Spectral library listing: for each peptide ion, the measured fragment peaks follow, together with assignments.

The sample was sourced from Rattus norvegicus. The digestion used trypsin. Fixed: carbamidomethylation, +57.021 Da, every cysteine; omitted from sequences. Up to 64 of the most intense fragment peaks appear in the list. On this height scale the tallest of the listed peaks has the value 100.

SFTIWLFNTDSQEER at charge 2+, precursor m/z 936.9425
110.072 ... 15 / 120.081 ... 43 F immonium / 136.076 ... 26 / 159.092 ... 60 W immonium / 175.119 ... 30 y1 / 187.144 ... 23 int TI-CO / 207.113 ... 58 a2 / 215.140 ... 20 int TI /
235.108 ... 55 b2 / 272.176 ... 34 int IW-CO / 300.171 ... 38 int IW / 304.162 ... 27 y2 / 318.145 ... 100 b3-H2O / 336.156 ... 60 b3 / 431.231 ... 31 b4-H2O / 648.295 ... 54 y5 /
978.408 ... 27 y8 / 1125.481 ... 63 y9 / 1238.568 ... 46 y10 / 1424.645 ... 46 y11
Est. probability: 99%

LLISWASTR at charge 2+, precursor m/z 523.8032
101.071 ... 7 / 102.055 ... 3 / 110.071 ... 25 / 112.087 ... 5 R-NH3 immonium / 113.071 ... 8 / 115.086 ... 5 / 116.071 ... 4 / 120.081 ... 33 /
127.086 ... 3 / 129.102 ... 12 / 130.065 ... 8 / 130.086 ... 7 / 132.080 ... 5 / 136.075 ... 11 / 141.102 ... 3 / 143.081 ... 3 /
143.117 ... 17 / 147.112 ... 6 / 155.081 ... 4 / 158.092 ... 9 y1-NH3 / 159.091 ... 22 W immonium / 161.074 ... 3 / 167.070 ... 3 / 171.112 ... 7 /
173.128 ... 8 int IS-CO / 175.118 ... 27 y1 / 185.164 ... 15 / 187.085 ... 3 / 189.086 ... 3 int ST / 191.117 ... 4 / 197.128 ... 3 / 199.180 ... 100 a2 /
201.123 ... 11 int IS / 203.109 ... 10 / 204.134 ... 5 / 217.133 ... 19 / 219.112 ... 4 / 226.118 ... 3 / 227.175 ... 51 b2 / 228.133 ... 3 /
245.127 ... 11 / 246.121 ... 6 int SW-CO / 259.139 ... 6 y2-NH3 / 274.118 ... 12 int SW / 276.166 ... 4 y2 / 282.119 ... 3 / 302.146 ... 3 y5-NH3^2 / 305.181 ... 5 /
316.164 ... 10 / 345.154 ... 6 int SWA / 346.172 ... 7 y3-NH3 / 363.197 ... 8 y3 / 369.191 ... 5 / 395.202 ... 3 / 417.208 ... 5 y4-NH3 / 434.234 ... 20 y4 /
473.281 ... 4 / 572.350 ... 4 / 620.313 ... 22 y5 / 689.335 ... 4 y6-H2O / 707.344 ... 72 y6 / 802.415 ... 4 y7-H2O / 820.428 ... 58 y7 / 933.511 ... 8 y8
Est. probability: 99%

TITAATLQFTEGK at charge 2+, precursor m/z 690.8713
101.071 ... 22 Q immonium / 102.055 ... 6 E immonium / 110.071 ... 11 / 114.066 ... 5 / 120.081 ... 21 F immonium / 126.055 ... 3 / 129.066 ... 4 / 129.102 ... 16 y1-H2O /
130.086 ... 5 y1-NH3 / 133.043 ... 3 / 136.075 ... 10 / 142.122 ... 5 / 143.081 ... 3 int AA / 143.118 ... 6 / 145.097 ... 10 int TA-CO / 147.112 ... 8 y1 /
155.081 ... 5 int TA-H2O / 157.096 ... 3 / 159.076 ... 3 / 159.091 ... 3 / 161.096 ... 3 / 169.133 ... 9 / 173.092 ... 15 int TA / 175.118 ... 7 /
185.091 ... 3 / 187.144 ... 100 a2 / 189.090 ... 4 / 197.128 ... 7 b2-H2O / 198.087 ... 4 / 204.134 ... 10 y2 / 206.044 ... 3 / 207.101 ... 6 /
213.086 ... 3 / 215.138 ... 24 b2 / 216.097 ... 5 / 225.111 ... 4 / 226.118 ... 5 int TAA-H2O / 228.133 ... 3 / 234.144 ... 3 / 237.123 ... 5 /
242.149 ... 4 int LQ / 244.128 ... 8 int TAA / 268.165 ... 3 / 272.123 ... 3 / 285.115 ... 8 / 298.175 ... 6 b3-H2O / 302.141 ... 4 / 315.166 ... 5 y3-H2O /
316.185 ... 3 b3 / 327.164 ... 4 / 331.160 ... 3 / 333.176 ... 5 y3 / 343.196 ... 3 int TLQ / 369.211 ... 4 b4-H2O / 429.160 ... 3 / 434.223 ... 10 y4 /
440.249 ... 3 b5-H2O / 440.451 ... 3 / 581.291 ... 9 y5 / 709.349 ... 5 y6 / 822.430 ... 3 y7 / 923.482 ... 5 y8 / 994.521 ... 4 y9 / 1166.600 ... 5 y11
Est. probability: 99%